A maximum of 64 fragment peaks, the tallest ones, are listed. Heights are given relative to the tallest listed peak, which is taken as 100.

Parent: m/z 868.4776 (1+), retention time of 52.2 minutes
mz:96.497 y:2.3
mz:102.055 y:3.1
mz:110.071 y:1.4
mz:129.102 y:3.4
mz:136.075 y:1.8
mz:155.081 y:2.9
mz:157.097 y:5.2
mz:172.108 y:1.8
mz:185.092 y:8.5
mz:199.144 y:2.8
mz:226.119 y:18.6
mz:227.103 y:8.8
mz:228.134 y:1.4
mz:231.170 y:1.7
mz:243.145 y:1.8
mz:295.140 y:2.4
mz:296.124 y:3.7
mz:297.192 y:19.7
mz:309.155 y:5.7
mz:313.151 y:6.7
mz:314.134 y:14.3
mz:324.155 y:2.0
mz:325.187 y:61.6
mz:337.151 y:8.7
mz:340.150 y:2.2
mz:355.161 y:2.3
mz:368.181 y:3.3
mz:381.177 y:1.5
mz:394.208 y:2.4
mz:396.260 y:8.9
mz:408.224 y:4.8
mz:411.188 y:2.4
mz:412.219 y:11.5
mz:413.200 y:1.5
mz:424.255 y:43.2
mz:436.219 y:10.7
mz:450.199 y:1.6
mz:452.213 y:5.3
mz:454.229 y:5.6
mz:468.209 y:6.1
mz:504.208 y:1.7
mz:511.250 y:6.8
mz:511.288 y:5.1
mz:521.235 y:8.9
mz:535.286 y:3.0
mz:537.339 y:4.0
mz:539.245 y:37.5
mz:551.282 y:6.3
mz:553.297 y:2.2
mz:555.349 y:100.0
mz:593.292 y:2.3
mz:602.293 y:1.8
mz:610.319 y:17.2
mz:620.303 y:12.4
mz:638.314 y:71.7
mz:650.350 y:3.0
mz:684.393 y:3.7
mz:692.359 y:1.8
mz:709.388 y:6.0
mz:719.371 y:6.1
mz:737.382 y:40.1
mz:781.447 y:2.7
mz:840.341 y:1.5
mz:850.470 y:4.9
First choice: SPEPGAVVL
Conf.: 0.99
Modified residues: none; Elemental formula: C39H65N9O13; Precursor error: +0.2 ppm; Explained intensity: 79%; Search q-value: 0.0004; Source protein: PALM2-AKAP2 fusion protein (PALM2AKAP2, Q9Y2D5); Protein's organism: Homo sapiens; Order not shown by the fragments: none
Fragment ions:
231.17  y2
555.35  y6
684.39  y7
781.45  y8
185.09  b2
314.13  b3
411.19  b4
468.21  b5
539.25  b6
638.31  b7
737.38  b8
450.20  b5-H2O
521.24  b6-H2O
620.30  b7-H2O
719.37  b8-H2O
157.10  a2
511.25  a6
610.32  a7
709.39  a8
850.47  precursor-H2O
155.08  int. PG
199.14  int. VV
226.12  int. PGA
227.10  int. PE
228.13  int. GAV
324.16  int. PEP
325.19  int. PGAV
355.16  int. EPGA
381.18  int. PEPG
424.26  int. PGAVV
452.21  int. PEPGA
551.28  int. PEPGAV
102.06  imm(E)

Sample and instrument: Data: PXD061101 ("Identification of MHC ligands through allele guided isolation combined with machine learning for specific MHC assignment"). Sample from Homo sapiens. The study tests how the acetonitrile concentration used to elute MHC class I ligands from C18 cartridges changes which ligands are recovered, including modified peptides and allele-specific ligands. Immunoprecipitated MHC eluates from one cell line lysate were split and eluted with 5%, 20%, 35%, 50% acetonitrile or a sequential mix. The data also support a new MHC class I ligand prediction algorithm. Sample conditions: strain: LP-1; material: cell line MHC class I immunopeptides; extract: sequential acetonitrile elution (mix). No enzymatic digestion preceded the measurement of these peptides. The measurements used Q Exactive as the mass spectrometer and HCD for fragmentation.